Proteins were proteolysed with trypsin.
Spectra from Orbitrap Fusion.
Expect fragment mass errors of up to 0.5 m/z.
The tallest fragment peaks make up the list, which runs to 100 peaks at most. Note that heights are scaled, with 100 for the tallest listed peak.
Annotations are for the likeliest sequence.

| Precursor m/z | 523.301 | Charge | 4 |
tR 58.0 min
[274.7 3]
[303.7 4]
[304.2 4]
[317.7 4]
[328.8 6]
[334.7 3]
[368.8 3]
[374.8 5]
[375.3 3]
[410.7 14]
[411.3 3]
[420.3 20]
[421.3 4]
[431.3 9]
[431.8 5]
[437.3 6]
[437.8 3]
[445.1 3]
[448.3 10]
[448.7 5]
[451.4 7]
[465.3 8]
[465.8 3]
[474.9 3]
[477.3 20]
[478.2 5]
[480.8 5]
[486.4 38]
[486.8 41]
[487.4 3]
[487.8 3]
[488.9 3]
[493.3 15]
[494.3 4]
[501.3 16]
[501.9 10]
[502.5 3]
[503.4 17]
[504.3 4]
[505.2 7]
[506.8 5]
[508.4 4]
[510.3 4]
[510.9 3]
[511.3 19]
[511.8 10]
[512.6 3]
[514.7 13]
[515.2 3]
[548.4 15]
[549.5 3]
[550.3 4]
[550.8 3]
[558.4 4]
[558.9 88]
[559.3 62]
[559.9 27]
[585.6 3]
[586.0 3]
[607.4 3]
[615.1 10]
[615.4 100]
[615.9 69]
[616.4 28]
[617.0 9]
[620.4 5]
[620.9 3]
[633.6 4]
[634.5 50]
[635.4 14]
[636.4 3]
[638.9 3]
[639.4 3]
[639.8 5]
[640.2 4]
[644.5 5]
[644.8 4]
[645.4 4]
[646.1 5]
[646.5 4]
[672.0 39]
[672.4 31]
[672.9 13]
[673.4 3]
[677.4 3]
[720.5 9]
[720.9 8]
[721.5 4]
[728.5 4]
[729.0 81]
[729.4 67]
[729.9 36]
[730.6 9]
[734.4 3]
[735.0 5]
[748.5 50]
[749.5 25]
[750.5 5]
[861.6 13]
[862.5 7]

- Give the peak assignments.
  607.4 = y2 +K(+304.21)R, 501.3 = y5²⁺ +QHE, 558.9 = y6²⁺ +D, 615.4 = y7²⁺ +L, 410.7 = y7³⁺, 672.0 = y8²⁺ +L, 729.0 = y9²⁺ +N, 486.4 = y9³⁺, 420.3 = b1 +(+304.21)-D, 634.5 = b3 +TI, 748.5 = b4 +N, 861.6 = b5 +L, 503.4 = b2-H2O, 493.3 = a2, 421.3 = b1 iso1, 504.3 = b2-H2O iso1, 635.4 = b3 iso1, 749.5 = b4 iso1, 862.5 = b5 iso1

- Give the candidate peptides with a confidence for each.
  (+304.21)-DTINLLDQHEK(+304.21)R
Est. probability: 0.99